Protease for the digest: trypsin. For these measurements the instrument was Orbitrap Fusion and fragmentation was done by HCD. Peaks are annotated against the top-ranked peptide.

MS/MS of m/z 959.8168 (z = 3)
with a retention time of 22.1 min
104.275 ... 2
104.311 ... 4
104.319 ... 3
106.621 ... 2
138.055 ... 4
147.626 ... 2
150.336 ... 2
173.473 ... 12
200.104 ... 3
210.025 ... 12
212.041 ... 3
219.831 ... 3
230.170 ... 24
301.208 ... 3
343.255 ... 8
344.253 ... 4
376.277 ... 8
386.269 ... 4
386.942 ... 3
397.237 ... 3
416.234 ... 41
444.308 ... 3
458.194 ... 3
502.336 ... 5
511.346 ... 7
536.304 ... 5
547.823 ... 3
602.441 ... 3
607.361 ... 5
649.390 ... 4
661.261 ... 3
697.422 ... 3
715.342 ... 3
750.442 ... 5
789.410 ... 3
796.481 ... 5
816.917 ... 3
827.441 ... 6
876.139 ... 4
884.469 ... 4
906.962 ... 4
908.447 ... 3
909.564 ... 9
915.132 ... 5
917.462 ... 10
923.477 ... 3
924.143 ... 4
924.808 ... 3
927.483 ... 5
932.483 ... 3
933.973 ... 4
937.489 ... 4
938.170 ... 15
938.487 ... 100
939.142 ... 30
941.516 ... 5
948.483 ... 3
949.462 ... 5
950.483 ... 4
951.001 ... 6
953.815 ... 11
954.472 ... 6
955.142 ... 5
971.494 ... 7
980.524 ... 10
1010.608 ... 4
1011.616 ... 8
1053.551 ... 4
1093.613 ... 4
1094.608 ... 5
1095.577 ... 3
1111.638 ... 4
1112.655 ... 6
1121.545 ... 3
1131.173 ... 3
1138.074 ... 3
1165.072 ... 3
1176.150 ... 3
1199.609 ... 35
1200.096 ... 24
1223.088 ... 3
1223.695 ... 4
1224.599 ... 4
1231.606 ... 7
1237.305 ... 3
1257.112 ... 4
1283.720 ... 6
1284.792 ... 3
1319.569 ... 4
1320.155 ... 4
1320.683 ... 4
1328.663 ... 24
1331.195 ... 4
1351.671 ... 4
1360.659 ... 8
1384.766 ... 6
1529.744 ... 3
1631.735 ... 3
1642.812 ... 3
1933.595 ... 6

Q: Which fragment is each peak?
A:
376.277	y1
536.304	y2
649.390	y3
750.442	y4
980.524	y6
1095.577	y7
1224.599	y8
906.962	y11 2+
971.494	y12 2+
1231.606	y16 2+
301.208	b1
416.234	b2
949.462	b12 2+
1199.609	y16-CH4SO 2+
1223.088	y16-NH3 2+
938.487	p-CH4SO 3+
953.815	p-H2O 3+
230.170	cleaved tag

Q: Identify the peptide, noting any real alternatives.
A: [+229.1629]-ADPM[+15.9949]LYEAC[+57.0215]K[+229.1629]EDTETLC[+57.0215]K[+229.1629], 0.99

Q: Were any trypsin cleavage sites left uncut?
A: No cut occurred after K10, so the count is 1.

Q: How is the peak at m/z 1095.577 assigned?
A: Peak m/z 1095.577 -> y7: the last 7 residues (DTETLCK), charge 1+.

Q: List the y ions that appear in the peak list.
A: y1, y2, y3, y4, y6, y7, y8, y11, y12 and y16.